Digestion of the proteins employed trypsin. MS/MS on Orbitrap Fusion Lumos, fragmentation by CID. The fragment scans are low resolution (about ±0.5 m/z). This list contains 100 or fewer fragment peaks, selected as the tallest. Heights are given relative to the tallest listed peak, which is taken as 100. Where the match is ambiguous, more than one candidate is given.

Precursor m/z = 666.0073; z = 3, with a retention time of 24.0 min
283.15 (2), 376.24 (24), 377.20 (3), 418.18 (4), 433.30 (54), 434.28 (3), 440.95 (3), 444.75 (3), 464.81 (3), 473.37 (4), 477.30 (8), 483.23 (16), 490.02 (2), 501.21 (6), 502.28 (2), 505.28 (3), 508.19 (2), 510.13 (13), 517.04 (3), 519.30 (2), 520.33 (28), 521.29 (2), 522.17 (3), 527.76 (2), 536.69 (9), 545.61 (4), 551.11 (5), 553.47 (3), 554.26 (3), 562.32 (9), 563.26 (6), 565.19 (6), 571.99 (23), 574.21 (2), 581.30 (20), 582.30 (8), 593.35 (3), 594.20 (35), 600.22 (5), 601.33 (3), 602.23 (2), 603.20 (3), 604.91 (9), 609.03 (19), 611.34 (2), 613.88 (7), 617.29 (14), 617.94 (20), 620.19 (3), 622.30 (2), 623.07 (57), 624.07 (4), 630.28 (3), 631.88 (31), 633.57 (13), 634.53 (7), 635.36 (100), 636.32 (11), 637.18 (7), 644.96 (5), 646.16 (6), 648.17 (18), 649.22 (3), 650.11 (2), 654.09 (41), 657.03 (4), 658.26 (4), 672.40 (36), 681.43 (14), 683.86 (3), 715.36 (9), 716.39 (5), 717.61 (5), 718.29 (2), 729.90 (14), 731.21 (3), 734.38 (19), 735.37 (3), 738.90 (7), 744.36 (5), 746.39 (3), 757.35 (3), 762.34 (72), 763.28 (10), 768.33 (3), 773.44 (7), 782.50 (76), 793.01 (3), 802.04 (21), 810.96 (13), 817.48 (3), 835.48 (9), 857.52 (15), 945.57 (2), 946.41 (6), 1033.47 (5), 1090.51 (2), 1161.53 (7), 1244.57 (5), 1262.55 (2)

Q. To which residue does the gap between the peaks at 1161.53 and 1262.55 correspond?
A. Observed difference: 101.02. Matching residue: threonine (T). Residue mass: 101.05.

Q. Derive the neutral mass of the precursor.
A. 1995.000 Da, the result of (m/z minus 1.00728) times 3.

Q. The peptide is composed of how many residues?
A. The peptide has 16 residues.

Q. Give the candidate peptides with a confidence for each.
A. (tmt)-SC(cam)PSTPSSGATVDSGK(tmt) (near certain)

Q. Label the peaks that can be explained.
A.
y1	376.24
y2	433.30
y3	520.33
y4	635.36
y5	734.38
y6	835.48
y11^2+	617.94
b2	477.30
b3	574.21
b5	762.34
b7	946.41
b8	1033.47
b9	1090.51
b10	1161.53
b10^2+	581.30
b11	1262.55
b11^2+	631.88
b12^2+	681.43
b14^2+	782.50
b15^2+	810.96
y4-H2O	617.29
y6-H2O	817.48
y11-H2O^2+	609.03
b5-H2O	744.36
b9-H2O^2+	536.69
b11-H2O	1244.57
b11-H2O^2+	623.07
b12-H2O^2+	672.40
b13-H2O^2+	729.90
b15-H2O^2+	802.04
y1 iso1	377.20
y2 iso1	434.28
y3 iso1	521.29
y4 iso1	636.32
y5 iso1	735.37
b5 iso1	763.28